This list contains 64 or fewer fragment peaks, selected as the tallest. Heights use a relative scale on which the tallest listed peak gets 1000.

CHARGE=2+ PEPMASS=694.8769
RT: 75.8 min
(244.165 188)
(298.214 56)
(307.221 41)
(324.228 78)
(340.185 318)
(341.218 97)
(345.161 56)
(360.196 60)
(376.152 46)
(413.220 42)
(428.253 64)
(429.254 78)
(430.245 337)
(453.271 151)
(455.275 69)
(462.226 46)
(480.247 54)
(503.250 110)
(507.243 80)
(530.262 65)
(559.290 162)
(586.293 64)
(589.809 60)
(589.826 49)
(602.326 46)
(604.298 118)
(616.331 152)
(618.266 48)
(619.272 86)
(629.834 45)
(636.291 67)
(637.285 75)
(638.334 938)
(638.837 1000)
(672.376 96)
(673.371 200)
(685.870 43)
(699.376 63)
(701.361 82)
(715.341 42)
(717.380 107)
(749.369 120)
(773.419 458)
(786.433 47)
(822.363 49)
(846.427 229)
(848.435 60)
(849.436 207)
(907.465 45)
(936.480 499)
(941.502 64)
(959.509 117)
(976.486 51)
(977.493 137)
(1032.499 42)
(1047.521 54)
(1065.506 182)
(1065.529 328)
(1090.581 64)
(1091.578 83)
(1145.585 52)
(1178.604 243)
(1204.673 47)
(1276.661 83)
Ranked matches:
#1 LPLEYTLEWPK 0.99
Modifications: none; Theoretical neutral mass: 1387.7388 Da; Error: +0.4 ppm; Share of listed intensity explained: 67%; Cleavages seen: 9 of 10; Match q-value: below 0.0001; Measured neutral mass: 1387.739 Da; Residues whose order the peaks leave open: P10-K11
Fragment assignments:
| m/z | ion |
|---|---|
| 638.837 | y10++ iso1 |
| 638.334 | y10++ |
| 936.480 | y7 |
| 773.419 | y6 |
| 430.245 | y3 |
| 1065.529 | y8 |
| 340.185 | PLE internal |
| 1178.604 | y9 |
| 244.165 | y2 |
| 559.290 | y4 |
| 616.331 | b5 |
| 453.271 | b4 |
| 604.298 | PLEYT internal |
| 959.509 | b8 |
| 503.250 | PLEY internal |
| 717.380 | b6 |
| 672.376 | y5 |
| 507.243 | LEYT internal |
| 324.228 | b3 |
| 530.262 | TLEW internal |
| 941.502 | b8-H2O |
| 699.376 | b6-H2O |
| 589.809 | y9++ |
| 1047.521 | y8-H2O |
| 1145.585 | b9 |
| 685.870 | precursor-H2O++ |
| 413.220 | y3-NH3 |
Likely interfering peptide: IALIQFC(+57.02)ISPPK, charge 2, m/z 693.89; its peaks: b3 298.214, y3 341.218, y4 428.253, y6 701.361, y7 848.435, y8 976.486

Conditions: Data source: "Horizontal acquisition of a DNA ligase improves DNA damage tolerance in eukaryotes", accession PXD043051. The material is from Adineta vaga. Conditions of this sample: material: whole animal soluble protein extract. Digestion was done with trypsin. Which instrument? timsTOF Pro.